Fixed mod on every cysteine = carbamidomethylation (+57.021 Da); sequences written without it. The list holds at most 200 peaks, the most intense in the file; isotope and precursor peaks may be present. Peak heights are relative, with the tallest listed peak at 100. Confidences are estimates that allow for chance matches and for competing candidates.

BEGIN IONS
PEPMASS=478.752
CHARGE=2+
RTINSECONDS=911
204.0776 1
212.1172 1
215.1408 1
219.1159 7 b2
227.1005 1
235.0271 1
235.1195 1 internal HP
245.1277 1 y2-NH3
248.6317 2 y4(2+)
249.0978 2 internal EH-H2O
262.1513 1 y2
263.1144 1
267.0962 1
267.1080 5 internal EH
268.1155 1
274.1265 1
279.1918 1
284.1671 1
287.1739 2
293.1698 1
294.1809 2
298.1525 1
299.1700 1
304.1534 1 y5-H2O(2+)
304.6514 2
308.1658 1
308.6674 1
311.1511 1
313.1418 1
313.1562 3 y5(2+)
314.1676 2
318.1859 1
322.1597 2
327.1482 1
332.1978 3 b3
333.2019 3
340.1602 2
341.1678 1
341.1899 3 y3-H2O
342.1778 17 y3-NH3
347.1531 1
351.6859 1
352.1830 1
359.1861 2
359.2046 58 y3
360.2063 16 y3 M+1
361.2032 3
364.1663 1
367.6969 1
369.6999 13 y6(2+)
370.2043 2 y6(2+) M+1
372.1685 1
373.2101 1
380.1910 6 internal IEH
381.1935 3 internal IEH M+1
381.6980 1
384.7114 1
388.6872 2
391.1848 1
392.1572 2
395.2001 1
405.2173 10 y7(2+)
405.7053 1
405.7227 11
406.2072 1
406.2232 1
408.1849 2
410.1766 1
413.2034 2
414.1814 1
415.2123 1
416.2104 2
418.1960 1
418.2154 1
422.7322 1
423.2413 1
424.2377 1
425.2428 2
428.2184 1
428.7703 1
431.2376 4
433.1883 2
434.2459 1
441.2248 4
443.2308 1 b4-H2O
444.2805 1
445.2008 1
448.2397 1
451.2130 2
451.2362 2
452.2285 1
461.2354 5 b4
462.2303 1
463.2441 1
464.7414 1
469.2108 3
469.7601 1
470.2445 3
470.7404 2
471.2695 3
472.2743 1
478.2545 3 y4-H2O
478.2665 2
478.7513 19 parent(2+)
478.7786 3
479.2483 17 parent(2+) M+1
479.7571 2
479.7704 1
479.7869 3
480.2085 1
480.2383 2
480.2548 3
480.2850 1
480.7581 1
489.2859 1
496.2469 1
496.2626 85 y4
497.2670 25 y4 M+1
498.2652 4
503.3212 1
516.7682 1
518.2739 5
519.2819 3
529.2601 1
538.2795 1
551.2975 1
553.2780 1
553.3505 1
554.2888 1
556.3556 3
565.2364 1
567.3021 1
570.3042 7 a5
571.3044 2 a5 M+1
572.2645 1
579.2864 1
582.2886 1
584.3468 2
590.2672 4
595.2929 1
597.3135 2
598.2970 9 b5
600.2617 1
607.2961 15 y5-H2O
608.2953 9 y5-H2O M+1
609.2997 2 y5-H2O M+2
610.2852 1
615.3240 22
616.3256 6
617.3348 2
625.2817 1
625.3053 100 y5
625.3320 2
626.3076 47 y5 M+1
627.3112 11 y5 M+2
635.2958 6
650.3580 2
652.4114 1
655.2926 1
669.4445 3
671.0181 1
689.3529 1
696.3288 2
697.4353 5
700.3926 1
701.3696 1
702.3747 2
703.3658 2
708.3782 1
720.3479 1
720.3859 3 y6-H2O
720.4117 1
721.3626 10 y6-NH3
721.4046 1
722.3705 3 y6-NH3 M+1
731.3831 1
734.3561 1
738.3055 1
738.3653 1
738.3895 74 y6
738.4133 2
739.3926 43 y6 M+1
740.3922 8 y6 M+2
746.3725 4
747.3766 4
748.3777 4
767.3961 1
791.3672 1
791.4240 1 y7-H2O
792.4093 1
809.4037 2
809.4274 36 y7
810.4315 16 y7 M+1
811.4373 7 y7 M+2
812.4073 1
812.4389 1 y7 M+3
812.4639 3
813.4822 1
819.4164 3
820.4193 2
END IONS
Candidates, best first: {"FAIEHPSR": "high, 99%"}
Calculated mass: 955.4876 Da
Intensity explained: 71%
Bonds covered: 6 of 7
Order taken from the database: S7-R8

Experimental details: Origin (species): Adineta vaga. Sample conditions: material: whole animal soluble protein extract. Proteins were cut into peptides with trypsin. MS/MS acquired on timsTOF Pro.